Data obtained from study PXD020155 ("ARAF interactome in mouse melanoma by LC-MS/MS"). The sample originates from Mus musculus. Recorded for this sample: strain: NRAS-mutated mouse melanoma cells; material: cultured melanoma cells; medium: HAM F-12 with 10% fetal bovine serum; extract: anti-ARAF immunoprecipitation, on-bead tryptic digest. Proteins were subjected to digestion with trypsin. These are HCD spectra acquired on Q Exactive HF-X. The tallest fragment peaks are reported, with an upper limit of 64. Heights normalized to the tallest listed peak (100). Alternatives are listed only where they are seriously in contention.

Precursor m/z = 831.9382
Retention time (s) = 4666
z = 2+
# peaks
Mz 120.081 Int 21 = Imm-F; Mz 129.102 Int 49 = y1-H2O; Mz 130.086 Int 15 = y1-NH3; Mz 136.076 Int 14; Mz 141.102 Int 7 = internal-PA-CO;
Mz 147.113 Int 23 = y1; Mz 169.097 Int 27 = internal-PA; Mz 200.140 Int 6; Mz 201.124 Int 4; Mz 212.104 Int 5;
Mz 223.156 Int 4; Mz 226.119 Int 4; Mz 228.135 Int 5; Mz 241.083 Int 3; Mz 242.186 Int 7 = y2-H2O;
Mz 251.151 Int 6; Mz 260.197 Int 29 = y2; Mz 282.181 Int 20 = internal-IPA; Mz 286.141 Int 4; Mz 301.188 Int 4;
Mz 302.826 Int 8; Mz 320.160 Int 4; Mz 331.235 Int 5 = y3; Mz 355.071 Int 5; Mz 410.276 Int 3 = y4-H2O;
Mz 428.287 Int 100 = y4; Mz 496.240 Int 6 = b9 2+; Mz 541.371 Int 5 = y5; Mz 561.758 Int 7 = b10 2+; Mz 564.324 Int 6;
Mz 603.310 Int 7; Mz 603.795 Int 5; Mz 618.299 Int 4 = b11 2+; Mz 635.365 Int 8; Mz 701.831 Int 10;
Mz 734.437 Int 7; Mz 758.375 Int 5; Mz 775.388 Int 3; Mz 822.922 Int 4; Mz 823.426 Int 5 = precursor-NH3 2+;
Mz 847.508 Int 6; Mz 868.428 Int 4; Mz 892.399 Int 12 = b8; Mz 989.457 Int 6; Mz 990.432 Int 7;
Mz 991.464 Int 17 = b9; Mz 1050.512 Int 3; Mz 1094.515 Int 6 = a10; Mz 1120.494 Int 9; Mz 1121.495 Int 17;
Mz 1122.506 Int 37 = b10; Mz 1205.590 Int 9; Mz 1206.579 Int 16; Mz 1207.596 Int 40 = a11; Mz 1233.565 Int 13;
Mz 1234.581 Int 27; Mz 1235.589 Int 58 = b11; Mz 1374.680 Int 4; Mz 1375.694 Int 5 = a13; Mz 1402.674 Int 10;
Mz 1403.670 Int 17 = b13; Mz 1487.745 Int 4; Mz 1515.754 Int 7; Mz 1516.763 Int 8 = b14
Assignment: RFGLEGCEVMIPALK 99%
Mods: none
Intensity explained: 66%
Protein: 2-oxoglutarate dehydrogenase-like, mitochondrial (Ogdhl, E9Q7L0)
Measured neutral mass: 1661.862 Da
Order taken from the database: R1-E8